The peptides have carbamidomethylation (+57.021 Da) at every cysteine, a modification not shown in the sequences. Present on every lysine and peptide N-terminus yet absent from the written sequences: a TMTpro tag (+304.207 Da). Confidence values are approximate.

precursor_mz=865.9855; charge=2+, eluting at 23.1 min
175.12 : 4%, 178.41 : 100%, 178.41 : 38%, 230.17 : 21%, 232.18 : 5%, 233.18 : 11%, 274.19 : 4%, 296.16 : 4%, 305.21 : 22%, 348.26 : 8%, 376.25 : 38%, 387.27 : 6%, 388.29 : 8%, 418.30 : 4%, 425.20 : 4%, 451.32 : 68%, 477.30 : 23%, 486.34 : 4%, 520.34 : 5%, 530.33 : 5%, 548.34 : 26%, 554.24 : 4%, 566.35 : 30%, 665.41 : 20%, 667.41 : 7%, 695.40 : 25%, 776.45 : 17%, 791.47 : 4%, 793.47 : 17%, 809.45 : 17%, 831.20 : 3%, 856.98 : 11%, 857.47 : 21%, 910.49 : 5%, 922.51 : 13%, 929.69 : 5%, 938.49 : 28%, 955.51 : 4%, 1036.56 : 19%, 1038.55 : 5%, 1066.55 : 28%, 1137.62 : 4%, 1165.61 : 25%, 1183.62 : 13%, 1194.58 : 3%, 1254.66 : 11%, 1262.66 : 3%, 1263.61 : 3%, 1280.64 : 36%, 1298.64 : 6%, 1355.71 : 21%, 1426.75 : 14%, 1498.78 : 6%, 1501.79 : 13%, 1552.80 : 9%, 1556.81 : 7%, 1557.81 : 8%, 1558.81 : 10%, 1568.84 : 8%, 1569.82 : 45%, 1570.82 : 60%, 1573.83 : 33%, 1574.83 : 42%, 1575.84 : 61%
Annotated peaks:
mz,ion
305.21,cleaved tag
348.26,a1
376.25,b1
451.32,y1
477.30,b2
520.34,a3
530.33,b3-H2O
548.34,b3
566.35,y2
665.41,y3
667.41,a4
695.40,b4
793.47,y4
809.45,b5
856.98,precursor-H2O^2+
857.47,precursor-NH3^2+
910.49,a6
922.51,y5
938.49,b6
1036.56,y6
1038.55,a7
1066.55,b7
1137.62,a8
1165.61,b8
1183.62,y7
1254.66,y8
1263.61,b9-NH3
1280.64,b9
1355.71,y9
Leading candidate: ATAFNEQVDK
Chance of being right: 99%
Modifications: only the fixed ones
Monoisotopic mass: 1729.9496 Da
Precursor error: +4.0 ppm
Explained intensity: 49%
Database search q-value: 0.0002
From protein: Replication protein A 70 kDa DNA-binding subunit (RPA1, P27694)
Residues: 235-244
Order not shown by the fragments: none

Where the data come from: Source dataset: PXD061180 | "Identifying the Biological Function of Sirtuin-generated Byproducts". The analysed material came from Homo sapiens. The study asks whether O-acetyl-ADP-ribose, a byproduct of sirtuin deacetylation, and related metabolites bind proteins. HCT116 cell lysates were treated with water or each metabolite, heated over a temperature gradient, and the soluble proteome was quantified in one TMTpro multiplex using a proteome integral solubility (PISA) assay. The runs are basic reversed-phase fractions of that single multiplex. Experimental condition: strain: HCT116; material: cell lysate; extract: soluble fraction after 48-58 °C heat gradient; multiplexed treatments: water control, O-acetyl-ADP-ribose, ADP-ribose, nicotinamide, NAD, AMP (1 mM each). Protease: trypsin. Fragmentation by HCD; spectra measured on Orbitrap Fusion Lumos.